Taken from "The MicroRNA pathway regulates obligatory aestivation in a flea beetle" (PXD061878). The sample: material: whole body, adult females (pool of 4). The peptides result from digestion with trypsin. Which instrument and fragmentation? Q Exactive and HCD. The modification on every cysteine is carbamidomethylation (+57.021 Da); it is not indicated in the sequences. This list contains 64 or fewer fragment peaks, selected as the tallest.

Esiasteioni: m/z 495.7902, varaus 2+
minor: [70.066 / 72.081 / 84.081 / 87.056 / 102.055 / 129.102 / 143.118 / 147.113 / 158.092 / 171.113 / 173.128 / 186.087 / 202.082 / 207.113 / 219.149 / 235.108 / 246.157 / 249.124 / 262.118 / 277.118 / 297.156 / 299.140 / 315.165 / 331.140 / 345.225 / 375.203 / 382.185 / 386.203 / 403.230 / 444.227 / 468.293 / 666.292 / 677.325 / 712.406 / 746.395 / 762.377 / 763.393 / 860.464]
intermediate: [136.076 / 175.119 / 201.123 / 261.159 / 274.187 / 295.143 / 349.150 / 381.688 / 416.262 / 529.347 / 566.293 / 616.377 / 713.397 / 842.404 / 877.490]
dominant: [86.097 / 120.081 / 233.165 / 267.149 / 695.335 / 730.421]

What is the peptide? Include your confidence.
LFNSLAVAR
Match probability: 0.99

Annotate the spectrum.
imm F at 120.081, a2+ at 233.165, y7+ at 730.421, imm L/I at 86.097, y4+ at 416.262, b2+ at 261.159, y6+ at 616.377, y1+ at 175.119, y5+ at 529.347, internal-SL at 201.123, internal-FNS at 349.150, y8+ at 877.490, y7-NH3+ at 713.397, y3+ at 345.225, internal-FN at 262.118, y2+ at 246.157, imm V at 72.081, imm N at 87.056, internal-AV-CO at 143.118, internal-NSLA at 386.203, internal-SL-CO at 173.128, b3+ at 375.203, y8-NH3+ at 860.464, internal-NS at 202.082, y7-H2O+ at 712.406, internal-FNS-H2O at 331.140, y1-NH3+ at 158.092, internal-AV at 171.113, b4-H2O+ at 444.227, internal-NSL-H2O at 297.156, internal-NSL at 315.165
Another precursor seems to contribute: FFEYEVR, 2+, precursor 495.24. Ions: y2+ at 274.187, b2+ at 295.143, y3+ at 403.230, y4+ at 566.293, y5+ at 695.335, y6+ at 842.404